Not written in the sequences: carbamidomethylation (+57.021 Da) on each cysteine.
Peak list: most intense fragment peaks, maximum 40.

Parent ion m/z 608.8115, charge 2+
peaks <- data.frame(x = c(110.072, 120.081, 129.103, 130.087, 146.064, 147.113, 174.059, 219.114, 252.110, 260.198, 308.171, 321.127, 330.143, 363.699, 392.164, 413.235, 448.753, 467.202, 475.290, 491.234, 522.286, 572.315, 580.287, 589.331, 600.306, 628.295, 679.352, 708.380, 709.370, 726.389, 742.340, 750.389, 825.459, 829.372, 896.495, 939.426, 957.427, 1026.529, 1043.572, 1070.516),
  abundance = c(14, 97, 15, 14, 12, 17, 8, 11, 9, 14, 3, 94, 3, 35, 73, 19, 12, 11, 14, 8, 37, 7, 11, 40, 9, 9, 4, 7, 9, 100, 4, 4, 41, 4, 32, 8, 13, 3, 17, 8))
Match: (ac)-MFAVHNSQLK (prob. 0.99)
Calculated mass: 1215.6070 Da; Precursor error: +1.2 ppm; Bond coverage: 9 of 9; Protein match: Telomerase-binding protein EST1A (SMG6, Q86US8); Position in protein: 947-956; Species: Homo sapiens; Observed mass: 1215.608 Da; Order not fixed by the main ion series: none
Identified fragments: imm. H (110.072); imm. F (120.081); y1-H2O (129.103); y1-NH3 (130.087); a1 (146.064); y1 (147.113); b1 (174.059); internal FA (219.114); internal HN (252.110); y2 (260.198); internal AVH (308.171); b2 (321.127); internal NSQ (330.143); y6++ (363.699); b3 (392.164); y7++ (413.235); y8++ (448.753); internal HNSQ (467.202); y4 (475.290); b4 (491.234); y9++ (522.286); y5 (589.331); precursor-NH3++ (600.306); b5 (628.295); y6-H2O (708.380); y6-NH3 (709.370); y6 (726.389); b6 (742.340); y7 (825.459); b7 (829.372); y8 (896.495); b8-H2O (939.426); b8 (957.427); y9-NH3 (1026.529); y9 (1043.572); b9 (1070.516)

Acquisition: The sample analysed here came from Homo sapiens. The fragmentation method was HCD.